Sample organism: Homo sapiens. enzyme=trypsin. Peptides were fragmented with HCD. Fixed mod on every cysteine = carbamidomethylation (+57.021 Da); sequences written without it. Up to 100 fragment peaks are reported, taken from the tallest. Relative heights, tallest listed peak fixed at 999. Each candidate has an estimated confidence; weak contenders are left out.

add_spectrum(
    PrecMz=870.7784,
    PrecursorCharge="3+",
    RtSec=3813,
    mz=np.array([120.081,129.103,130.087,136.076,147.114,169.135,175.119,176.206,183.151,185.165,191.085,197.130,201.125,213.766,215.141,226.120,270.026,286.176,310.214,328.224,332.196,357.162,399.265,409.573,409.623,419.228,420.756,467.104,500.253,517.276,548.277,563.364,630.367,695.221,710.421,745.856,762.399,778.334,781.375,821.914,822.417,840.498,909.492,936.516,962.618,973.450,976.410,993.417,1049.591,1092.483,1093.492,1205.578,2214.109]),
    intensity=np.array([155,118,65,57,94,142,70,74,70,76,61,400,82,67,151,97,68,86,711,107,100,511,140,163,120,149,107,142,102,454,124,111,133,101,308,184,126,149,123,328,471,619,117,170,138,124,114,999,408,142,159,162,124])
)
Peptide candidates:
- PVLASIEPELPMQLVSQDDESGQK (confidence 99%)
Mods: none
Molecular formula: C112H184N28O41S
Calculated mass: 2609.2894 Da
Mass error: +9.2 ppm
Cleavages seen: 13 of 23
Measured neutral mass: 2609.313 Da
Order not shown by the fragments: P1-V2, A4-E7, P8-E9, P11-Q13, S16-Q17, G22-Q23
Fragment ions: y1-H2O (129.103) | y1-NH3 (130.087) | y1 (147.114) | a2 (169.135) | b2 (197.130) | int. SI (201.125) | b3 (310.214) | y3 (332.196) | int. PMQ (357.162) | y4 (419.228) | y5 (548.277) | b6-H2O (563.364) | b7 (710.421) | y7 (778.334) | y14(2+) (781.375) | b9 (936.516) | y9-NH3 (976.410) | y9 (993.417) | b10 (1049.591) | y10 (1092.483) | y10+i (1093.492) | y11 (1205.578)